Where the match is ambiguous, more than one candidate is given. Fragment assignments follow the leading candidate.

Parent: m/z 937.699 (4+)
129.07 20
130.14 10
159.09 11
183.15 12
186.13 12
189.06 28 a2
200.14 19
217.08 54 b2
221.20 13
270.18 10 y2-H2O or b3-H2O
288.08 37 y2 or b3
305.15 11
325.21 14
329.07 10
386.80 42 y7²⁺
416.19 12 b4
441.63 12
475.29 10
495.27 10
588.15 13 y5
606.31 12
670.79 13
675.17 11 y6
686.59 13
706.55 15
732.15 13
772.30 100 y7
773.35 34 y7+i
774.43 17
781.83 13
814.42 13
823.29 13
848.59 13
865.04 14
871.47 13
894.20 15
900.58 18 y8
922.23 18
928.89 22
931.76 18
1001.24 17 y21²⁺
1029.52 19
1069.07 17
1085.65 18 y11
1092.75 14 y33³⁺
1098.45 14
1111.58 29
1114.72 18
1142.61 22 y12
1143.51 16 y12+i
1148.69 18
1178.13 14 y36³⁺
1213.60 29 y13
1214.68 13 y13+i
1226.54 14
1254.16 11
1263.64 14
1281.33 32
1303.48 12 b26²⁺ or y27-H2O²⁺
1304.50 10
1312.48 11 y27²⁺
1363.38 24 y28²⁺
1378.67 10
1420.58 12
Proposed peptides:
1. SEAQGPVQILTVGQSDHDKDAGETAAGGGAQPSGQDLR (probable)
Intensity explained: 47%
Bonds covered: 13 of 37
Source protein: Tubby protein (Tub, P50586)
Measured neutral mass: 3746.767 Da
Order not shown by the fragments: S1-E2, A3-Q4, P6-L10, V12-H17, D18-A25, G28-A30, G34-R38

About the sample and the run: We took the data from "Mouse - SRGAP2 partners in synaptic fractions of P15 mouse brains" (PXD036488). Sample species: Mus musculus. Conditions of this sample: strain: Swiss; material: brain synaptic membrane fraction; time: postnatal day 15; extract: co-immunoprecipitation, on-bead tryptic digest. Proteolysis was carried out with trypsin. Instrument: Orbitrap Fusion (fragmentation by HCD). Fragment m/z values are accurate only to about 0.5.